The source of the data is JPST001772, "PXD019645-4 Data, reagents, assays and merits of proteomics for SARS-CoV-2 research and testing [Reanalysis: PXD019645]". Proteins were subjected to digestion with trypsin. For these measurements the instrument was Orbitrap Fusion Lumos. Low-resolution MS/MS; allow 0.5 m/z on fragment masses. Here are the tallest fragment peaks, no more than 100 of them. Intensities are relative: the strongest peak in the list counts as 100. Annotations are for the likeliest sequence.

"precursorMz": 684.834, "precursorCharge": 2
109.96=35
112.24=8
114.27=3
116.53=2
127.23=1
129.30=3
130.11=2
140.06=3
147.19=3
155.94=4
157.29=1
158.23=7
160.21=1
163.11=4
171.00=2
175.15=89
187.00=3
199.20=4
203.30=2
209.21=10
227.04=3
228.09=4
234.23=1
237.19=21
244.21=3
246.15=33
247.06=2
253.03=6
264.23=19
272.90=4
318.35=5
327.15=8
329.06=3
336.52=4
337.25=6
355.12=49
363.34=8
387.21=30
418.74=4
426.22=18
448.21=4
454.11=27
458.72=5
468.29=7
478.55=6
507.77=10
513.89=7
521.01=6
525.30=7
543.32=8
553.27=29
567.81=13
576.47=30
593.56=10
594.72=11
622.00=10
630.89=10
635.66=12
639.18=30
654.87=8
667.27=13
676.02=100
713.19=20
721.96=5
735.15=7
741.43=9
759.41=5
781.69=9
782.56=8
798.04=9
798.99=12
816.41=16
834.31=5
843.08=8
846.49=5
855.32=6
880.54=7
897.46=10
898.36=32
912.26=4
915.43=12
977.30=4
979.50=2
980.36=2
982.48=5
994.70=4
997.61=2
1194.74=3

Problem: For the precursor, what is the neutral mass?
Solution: Evaluating 2 × (m/z − 1.00728) gives 1367.653 Da.

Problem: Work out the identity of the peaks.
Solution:
- y(1) +R, 175.15
- y(3) +PD, 387.21
- y(4) +R, 543.32
- y(6) +C[+57.0215]I, 816.41
- y(7) +V, 915.43
- y(8)++ +V, 507.77
- y(9)++ +H, 576.47
- b(3) +GC[+57.0215]H, 355.12
- b(4) +V, 454.11
- b(5) +V, 553.27
- b(6) +C[+57.0215], 713.19
- b(8) +IR, 982.48
- y(7)-H2O, 897.46
- b(3)-H2O, 337.25
- a(3), 327.15
- a(4), 426.22
- precursor-H2O++, 676.02
- imm H, 109.96

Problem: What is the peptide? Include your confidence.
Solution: GC[+57.0215]HVVC[+57.0215]IRPDR
Confidence in the match: confident

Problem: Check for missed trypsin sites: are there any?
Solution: No missed cleavages.

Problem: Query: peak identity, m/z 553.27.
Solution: The ion b(5) accounts for m/z 553.27: the first 5 residues (GCHVV), charge 1+.